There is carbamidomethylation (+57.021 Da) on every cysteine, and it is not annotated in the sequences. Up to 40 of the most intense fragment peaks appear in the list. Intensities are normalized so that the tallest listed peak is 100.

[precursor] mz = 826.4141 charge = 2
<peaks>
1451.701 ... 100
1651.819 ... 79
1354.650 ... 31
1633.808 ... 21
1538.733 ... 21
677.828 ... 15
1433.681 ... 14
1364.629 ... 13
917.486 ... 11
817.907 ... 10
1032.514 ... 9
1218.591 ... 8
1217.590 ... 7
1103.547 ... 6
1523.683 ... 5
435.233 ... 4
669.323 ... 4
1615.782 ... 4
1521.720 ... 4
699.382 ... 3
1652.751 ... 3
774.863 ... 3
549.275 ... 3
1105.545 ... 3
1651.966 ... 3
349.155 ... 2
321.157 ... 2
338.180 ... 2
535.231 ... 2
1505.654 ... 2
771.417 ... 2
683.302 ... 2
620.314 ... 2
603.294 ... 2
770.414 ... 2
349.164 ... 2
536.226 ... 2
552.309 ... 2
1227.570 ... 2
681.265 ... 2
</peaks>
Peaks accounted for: 321.157 y2-NH3, 338.180 y2, 435.233 b4, 549.275 b5, 552.309 y4, 620.314 b6, 677.828 y11 2+, 699.382 y5, 770.414 y6, 917.486 y7, 1032.514 y8, 1103.547 y9, 1217.590 y10, 1218.591 y10 isotope, 1354.650 y11, 1433.681 y12-H2O, 1451.701 y12, 1521.720 y13-NH3, 1538.733 y13, 1651.819 precursor
Interpretation: LSPHNADFAFTLYR
Match probability: 0.99
Error: -1.1 ppm | Share of listed intensity explained: 79% | Backbone bonds with an ion: 11 of 13 | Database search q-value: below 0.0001 | Neutral mass: 1650.814 Da

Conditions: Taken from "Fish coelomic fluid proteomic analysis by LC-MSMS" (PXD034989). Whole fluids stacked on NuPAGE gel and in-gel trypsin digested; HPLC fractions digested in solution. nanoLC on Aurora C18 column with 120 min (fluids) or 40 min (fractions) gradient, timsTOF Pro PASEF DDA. Digestion enzyme: trypsin. The mass spectrometer used for acquisition was timsTOF Pro.